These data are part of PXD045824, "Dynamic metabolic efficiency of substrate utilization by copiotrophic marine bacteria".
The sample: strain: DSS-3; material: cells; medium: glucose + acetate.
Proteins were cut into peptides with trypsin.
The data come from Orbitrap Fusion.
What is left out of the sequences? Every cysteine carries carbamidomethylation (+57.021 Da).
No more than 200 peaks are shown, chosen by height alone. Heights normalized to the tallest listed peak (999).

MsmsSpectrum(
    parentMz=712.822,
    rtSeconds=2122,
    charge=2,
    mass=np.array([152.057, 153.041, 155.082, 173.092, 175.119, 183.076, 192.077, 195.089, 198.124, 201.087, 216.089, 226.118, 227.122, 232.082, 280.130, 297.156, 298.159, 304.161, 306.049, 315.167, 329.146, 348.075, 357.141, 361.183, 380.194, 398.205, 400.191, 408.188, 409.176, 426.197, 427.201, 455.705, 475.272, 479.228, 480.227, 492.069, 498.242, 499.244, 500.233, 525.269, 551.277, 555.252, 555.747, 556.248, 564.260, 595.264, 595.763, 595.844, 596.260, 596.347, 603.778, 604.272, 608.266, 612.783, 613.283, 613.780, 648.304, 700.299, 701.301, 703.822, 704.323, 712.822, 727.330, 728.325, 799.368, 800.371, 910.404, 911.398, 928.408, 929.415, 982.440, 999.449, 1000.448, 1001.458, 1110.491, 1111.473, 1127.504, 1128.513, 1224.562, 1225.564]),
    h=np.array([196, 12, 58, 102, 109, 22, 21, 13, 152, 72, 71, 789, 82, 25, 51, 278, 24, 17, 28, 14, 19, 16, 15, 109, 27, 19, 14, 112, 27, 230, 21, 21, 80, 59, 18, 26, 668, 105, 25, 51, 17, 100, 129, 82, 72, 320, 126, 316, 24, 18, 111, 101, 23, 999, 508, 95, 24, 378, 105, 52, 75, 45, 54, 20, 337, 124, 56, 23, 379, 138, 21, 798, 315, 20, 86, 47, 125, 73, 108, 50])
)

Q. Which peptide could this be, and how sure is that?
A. EAPQAEVSDHGER
Conf.: 0.99

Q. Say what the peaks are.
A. a2 at 173.092, y1 at 175.119, b2-H2O at 183.076, int HG at 195.089, int PQ-CO at 198.124, b2 at 201.087, int PQ at 226.118, int PQ M+1 at 227.122, b3-H2O at 280.130, int APQ at 297.156, int APQ M+1 at 298.159, y2 at 304.161, int QAE at 329.146, y3 at 361.183, a4 at 398.205, y7++ at 400.191, b4-H2O at 408.188, b4-NH3 at 409.176, b4 at 426.197, b4 M+1 at 427.201, y8-H2O++ at 455.705, b5-H2O at 479.228, b5-H2O M+1 at 480.227, y4 at 498.242, y4 M+1 at 499.244, y9++ at 500.233, int PQAEV at 525.269, y10-H2O++ at 555.252, y10-NH3++ at 555.747, y10-NH3++ M+1 at 556.248, y10++ at 564.260, y5-H2O at 595.264, y11-H2O++ at 603.778, y11-NH3++ at 604.272, b6-H2O at 608.266, y11++ at 612.783, y11++ M+1 at 613.283, y11++ M+2 at 613.780, y12++ at 648.304, y6 at 700.299, y6 M+1 at 701.301, precursor-H2O++ at 703.822, precursor-H2O++ M+1 at 704.323, precursor++ at 712.822, y7 at 799.368, y7 M+1 at 800.371, y8-H2O at 910.404, y8 at 928.408, y8 M+1 at 929.415, y9 at 999.449, y9 M+1 at 1000.448, y9 M+2 at 1001.458, y10-NH3 at 1110.491, y10 at 1127.504, y10 M+1 at 1128.513, y11 at 1224.562, y11 M+1 at 1225.564

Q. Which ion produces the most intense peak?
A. Assignment for m/z 612.783: y11++, i.e. the last 11 residues (PQAEVSDHGER), charge 2+.

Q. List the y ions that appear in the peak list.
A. y1, y2, y3, y4, y6, y7, y8, y9, y10, y11 and y12.

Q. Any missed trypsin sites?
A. Count: 0.

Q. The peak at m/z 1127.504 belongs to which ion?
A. m/z 1127.504 is y10: the last 10 residues (QAEVSDHGER), charge 1+.